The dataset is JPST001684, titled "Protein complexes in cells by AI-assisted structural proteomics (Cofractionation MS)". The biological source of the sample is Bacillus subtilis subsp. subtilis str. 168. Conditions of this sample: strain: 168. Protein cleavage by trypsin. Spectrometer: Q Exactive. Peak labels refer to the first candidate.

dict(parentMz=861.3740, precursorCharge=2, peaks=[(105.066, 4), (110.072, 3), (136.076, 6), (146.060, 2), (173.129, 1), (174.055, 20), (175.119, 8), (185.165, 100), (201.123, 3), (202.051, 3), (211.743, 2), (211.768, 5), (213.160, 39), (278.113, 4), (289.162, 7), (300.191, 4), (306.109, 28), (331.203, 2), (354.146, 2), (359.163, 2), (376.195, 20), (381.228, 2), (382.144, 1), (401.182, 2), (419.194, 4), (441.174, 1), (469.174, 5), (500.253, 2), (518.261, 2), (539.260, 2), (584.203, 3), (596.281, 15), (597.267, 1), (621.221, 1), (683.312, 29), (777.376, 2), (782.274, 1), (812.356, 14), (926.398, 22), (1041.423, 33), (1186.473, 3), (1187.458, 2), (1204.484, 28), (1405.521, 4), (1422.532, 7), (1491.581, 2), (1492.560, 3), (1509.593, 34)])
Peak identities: 185.165 is a2, 213.160 is b2, 1509.593 is y12, 1041.423 is y9, 683.312 is y6, 1204.484 is y10, 306.109 is int(SW[+31.9898]), 926.398 is y8, 376.195 is y3, 596.281 is y5, 812.356 is y7, 175.119 is y1, 289.162 is y2, 136.076 is Imm-Y, 469.174 is int(SW[+31.9898]Y), 300.191 is b3, 1405.521 is y11-NH3, 419.194 is int(ISW[+31.9898]), 278.113 is int(SW[+31.9898]-CO), 1186.473 is y10-H2O, 584.203 is int(SW[+31.9898]YD), 1492.560 is y12-NH3, 201.123 is int(IS), 539.260 is y4, 518.261 is b4, 1187.458 is y10-NH3, 1491.581 is y12-H2O, 500.253 is b4-H2O, 401.182 is int(ISW[+31.9898]-H2O), 173.129 is int(IS-CO)
What it could be:
- VISW[+31.9898]YDNESGYSNR, probability 90%
Chemical formula: C74H104N20O28 | Error: +0.3 ppm | Intensity explained: 87% | Bond coverage: 12 of 13 | Protein match: Glyceraldehyde-3-phosphate dehydrogenase 1 (gapA, P09124) | Organism: Bacillus subtilis | Measured neutral mass: 1720.733 Da | Residues the ladder does not order: V1-I2